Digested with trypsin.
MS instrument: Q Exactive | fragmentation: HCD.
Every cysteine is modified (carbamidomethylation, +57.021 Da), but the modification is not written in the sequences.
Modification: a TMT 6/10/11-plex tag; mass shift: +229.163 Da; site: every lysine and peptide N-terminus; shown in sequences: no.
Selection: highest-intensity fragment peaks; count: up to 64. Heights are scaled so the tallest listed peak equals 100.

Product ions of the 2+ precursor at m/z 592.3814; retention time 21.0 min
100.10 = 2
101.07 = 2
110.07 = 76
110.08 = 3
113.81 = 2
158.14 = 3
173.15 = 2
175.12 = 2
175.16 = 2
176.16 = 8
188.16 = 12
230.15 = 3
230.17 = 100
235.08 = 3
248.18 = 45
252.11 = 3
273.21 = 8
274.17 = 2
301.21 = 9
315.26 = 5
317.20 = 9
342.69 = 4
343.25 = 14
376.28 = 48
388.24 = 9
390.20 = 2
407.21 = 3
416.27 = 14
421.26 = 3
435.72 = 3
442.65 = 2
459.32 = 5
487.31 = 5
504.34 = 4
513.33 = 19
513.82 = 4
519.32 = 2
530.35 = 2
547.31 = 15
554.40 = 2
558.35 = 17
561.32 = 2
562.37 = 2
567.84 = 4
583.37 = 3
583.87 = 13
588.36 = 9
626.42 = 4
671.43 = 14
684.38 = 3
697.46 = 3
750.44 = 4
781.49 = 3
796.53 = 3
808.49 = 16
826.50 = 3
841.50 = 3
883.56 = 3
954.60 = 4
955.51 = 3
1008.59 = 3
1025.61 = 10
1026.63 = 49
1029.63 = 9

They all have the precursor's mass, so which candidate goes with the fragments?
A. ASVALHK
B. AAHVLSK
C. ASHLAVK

Best fit: A

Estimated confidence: very strong
Identified fragments: intact tag = 230.17 | imm H = 110.07 | y1+ = 376.28 | y2+ = 513.33 | b4+ = 558.35 | b6+ = 808.49 | b5+ = 671.43 | prec-NH3++ = 583.87 | b1+ = 301.21 | b2+ = 388.24 | a1+ = 273.21 | a3+ = 459.32 | b3+ = 487.31 | y3+ = 626.42 | prec-H2O++ = 583.37 | y4+ = 697.46 | y6+ = 883.56 | y5+ = 796.53 | a4+ = 530.35